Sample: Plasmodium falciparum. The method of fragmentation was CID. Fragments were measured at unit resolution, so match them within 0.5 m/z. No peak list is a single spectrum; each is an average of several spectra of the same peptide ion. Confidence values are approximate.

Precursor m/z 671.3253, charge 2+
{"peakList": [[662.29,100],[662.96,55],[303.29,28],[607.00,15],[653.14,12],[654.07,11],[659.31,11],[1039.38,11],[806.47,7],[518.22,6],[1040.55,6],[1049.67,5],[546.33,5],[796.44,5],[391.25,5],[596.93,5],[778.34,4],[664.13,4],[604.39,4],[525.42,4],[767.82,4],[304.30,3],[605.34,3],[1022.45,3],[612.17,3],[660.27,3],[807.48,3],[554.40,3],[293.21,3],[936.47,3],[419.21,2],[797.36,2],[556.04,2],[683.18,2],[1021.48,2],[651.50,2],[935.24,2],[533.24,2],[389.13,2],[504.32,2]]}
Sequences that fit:
#1 EYNEFLQDKR, confident, 99%
Formula: C59H88N16O20
Calculated mass: 1340.6361 Da
Bonds covered: 6 of 9
From protein: High molecular weight rhoptry protein 2 (RhopH2, C0H571)
Taxon: Plasmodium falciparum
Order not fixed by the main ion series: N3-E4, Q7-D8, K9-R10
What each peak is:
303.29,y2 +KR
546.33,y4 +QD
659.31,y5 +L
806.47,y6 +F
1049.67,y8 +NE
525.42,y8++
607.00,y9++ +Y
293.21,b2 +EY
683.18,b5 +NEF
796.44,b6 +L
1039.38,b8 +QD
389.13,b3-H2O
518.22,b4-H2O
778.34,b6-H2O
1021.48,b8-H2O
1022.45,b8-NH3
662.29,precursor-H2O++
660.27,y5 isotope
797.36,b6 isotope
807.48,y6 isotope
1040.55,b8 isotope